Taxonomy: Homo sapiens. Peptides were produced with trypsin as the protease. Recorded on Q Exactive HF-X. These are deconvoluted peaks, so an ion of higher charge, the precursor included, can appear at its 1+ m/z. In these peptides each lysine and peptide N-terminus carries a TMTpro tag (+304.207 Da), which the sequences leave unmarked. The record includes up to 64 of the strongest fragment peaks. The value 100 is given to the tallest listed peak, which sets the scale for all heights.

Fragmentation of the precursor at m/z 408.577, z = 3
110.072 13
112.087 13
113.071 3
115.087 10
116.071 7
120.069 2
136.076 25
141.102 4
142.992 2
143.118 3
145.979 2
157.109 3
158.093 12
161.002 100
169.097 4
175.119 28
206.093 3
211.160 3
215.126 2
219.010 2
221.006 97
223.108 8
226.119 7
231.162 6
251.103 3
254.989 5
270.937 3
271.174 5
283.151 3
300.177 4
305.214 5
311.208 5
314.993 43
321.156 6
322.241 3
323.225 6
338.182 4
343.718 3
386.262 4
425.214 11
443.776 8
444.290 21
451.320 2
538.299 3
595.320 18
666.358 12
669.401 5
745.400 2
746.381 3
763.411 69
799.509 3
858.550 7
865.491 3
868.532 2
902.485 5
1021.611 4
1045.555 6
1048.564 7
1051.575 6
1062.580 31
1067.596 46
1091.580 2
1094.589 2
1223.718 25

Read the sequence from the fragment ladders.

Neutral precursor mass: 1222.709 Da, from m/z 408.577 at charge 3+.

y series, C-terminal residue first, counted from water plus a proton (19.018):
y1 175.119: +156.101 = R
y2 338.182: +163.063 = Y
y3 425.214: +87.032 = S
y4 538.299: +113.085 = L/I
y5 595.320: +57.021 = G
y6 666.358: +71.038 = A
y7 763.411: +97.053 = P
Remainder from the last y ion to MH+: 460.31 = R with the terminal +304.21

The spectrum matches RPAGISYR, whose calculated mass is 1222.711 Da. Caveat: nothing in these steps tells L from I.

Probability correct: 0.99
Labelled peaks: 112.087 [imm. R-NH3], 136.076 [imm. Y], 157.109 [y1-H2O+], 158.093 [y1-NH3+], 175.119 [y1+], 226.119 [int(PAG)], 231.162 [b1++], 271.174 [b2-NH3++], 305.214 [cleaved tag], 321.156 [y2-NH3+], 338.182 [y2+], 343.718 [b4++], 425.214 [y3+], 443.776 [b6++], 538.299 [y4+], 595.320 [y5+], 666.358 [y6+], 669.401 [b4-NH3+], 745.400 [y7-H2O+], 746.381 [y7-NH3+], 763.411 [y7+], 799.509 [b5+], 868.532 [b6-H2O+], 1223.718 [precursor+]